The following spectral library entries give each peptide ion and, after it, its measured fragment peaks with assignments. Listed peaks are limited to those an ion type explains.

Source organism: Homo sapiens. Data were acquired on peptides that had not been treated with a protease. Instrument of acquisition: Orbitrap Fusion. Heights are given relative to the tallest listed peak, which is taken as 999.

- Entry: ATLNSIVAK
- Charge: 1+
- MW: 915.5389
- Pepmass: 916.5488
m/z          intensity    Annotation
899.521      101          precursor-NH3
898.535      121          precursor-H2O
744.464      171          y7
699.406      105          b7
682.379      98           b7-NH3
681.394      170          b7-H2O
631.378      260          y6
600.335      272          b6
583.308      151          b6-NH3
582.325      617          b6-H2O
572.342      271          a6
517.335      328          y5
487.252      879          b5
470.225      215          b5-NH3
469.241      999          b5-H2O
459.257      80           a5
430.303      293          y4
428.250      60           internal LNSI
416.215      113          internal TLNS
414.235      188          internal NSIV
400.220      315          b4
382.209      88           b4-H2O
371.229      77           internal SIVA
329.182      218          internal TLN
317.219      665          y3
315.167      604          internal LNS
300.192      126          internal SIV
297.156      527          internal LNS-H2O
286.177      103          b3
218.150      365          y2
200.140      90           y2-H2O
173.092      158          b2
147.113      185          y1
$$$$
Certainty: very strong, 99%

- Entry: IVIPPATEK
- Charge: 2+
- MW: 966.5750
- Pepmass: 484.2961
m/z          intensity    Annotation
755.430      161          y7
642.346      999          y6
624.336      121          y6-H2O
545.294      350          y5
527.283      28           y5-H2O
496.241      75           internal PPATE
448.241      12           y4
399.188      29           internal PATE
377.203      68           y3
367.198      37           internal PPAT
321.677      80           y6++
270.145      16           internal PAT
266.150      33           internal PPA
252.134      11           internal PAT-H2O
213.160      282          b2
211.145      51           internal IP
195.114      21           internal PP
185.165      420          a2
183.149      39           internal IP-CO
173.093      16           internal AT
169.097      15           internal PA
147.113      62           y1
130.086      33           y1-NH3
129.103      97           y1-H2O
$$$$
Certainty: very strong, 99%

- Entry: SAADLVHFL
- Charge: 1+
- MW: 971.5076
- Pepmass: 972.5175
m/z          intensity    Annotation
841.423      229          b8
694.354      999          b7
666.358      293          a7
557.290      313          b6
458.225      595          b5
440.214      301          b5-H2O
430.231      394          a5
416.230      888          y3
350.219      191          internal LVH
345.142      572          b4
327.131      135          b4-H2O
159.077      119          b2
$$$$
Certainty: very strong, 99%

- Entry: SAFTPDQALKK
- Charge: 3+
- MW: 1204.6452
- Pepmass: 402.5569
m/z          intensity    Annotation
799.467      713          y7
702.416      386          y6
685.385      18           y6-NH3
653.365      23           internal PDQALK
587.389      180          y5
570.360      150          y5-NH3
525.268      78           internal PDQAL
459.330      119          y4
428.215      32           internal DQAL
412.183      312          internal PDQA
407.194      24           b4
388.293      85           y3
341.145      299          internal PDQ
315.131      192          internal DQA
314.133      15           internal TPD
313.187      42           internal QAL
296.125      30           internal TPD-H2O
275.208      150          y2
257.197      55           y2-H2O
159.077      192          b2
147.113      169          y1
130.086      140          y1-NH3
129.102      598          y1-H2O
120.081      999          imm. F
101.070      66           imm. Q
$$$$
Certainty: very strong, 99%

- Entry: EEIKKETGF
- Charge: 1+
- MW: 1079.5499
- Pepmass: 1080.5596
m/z          intensity    Annotation
1062.549     490          precursor-H2O
858.460      321          b7
840.449      326          b7-H2O
822.472      208          y7
757.410      791          b6
739.401      495          b6-H2O
709.389      704          y6
628.365      261          b5
610.360      365          b5-H2O
581.294      999          y5
563.283      127          y5-H2O
372.178      239          b3
259.092      729          b2
257.198      567          internal KK
242.187      289          internal IK
$$$$
Certainty: very strong, 99%

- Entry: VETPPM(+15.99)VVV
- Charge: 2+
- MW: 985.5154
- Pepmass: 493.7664
m/z          intensity    Annotation
770.373      582          b7
752.367      543          b7-H2O
706.379      304          b7-CH4SO
694.417      100          y7-CH4SO
671.306      983          b6
657.368      121          y6
653.294      622          b6-H2O
607.312      128          b6-CH4SO
593.367      517          y6-CH4SO
540.286      423          internal PPM(+15.99)VV
524.272      783          b5
506.261      258          b5-H2O
443.231      129          internal PM(+15.99)VV
443.197      508          internal TPPM(+15.99)
441.218      944          internal PPM(+15.99)V
427.220      74           b4
409.208      73           b4-H2O
344.164      341          internal PM(+15.99)V
342.148      999          internal PPM(+15.99)
330.166      98           b3
229.119      759          b2
217.155      278          y2
201.124      776          a2
199.144      65           y2-H2O
118.086      256          y1
102.055      101          imm. E
$$$$
Certainty: very strong, 98%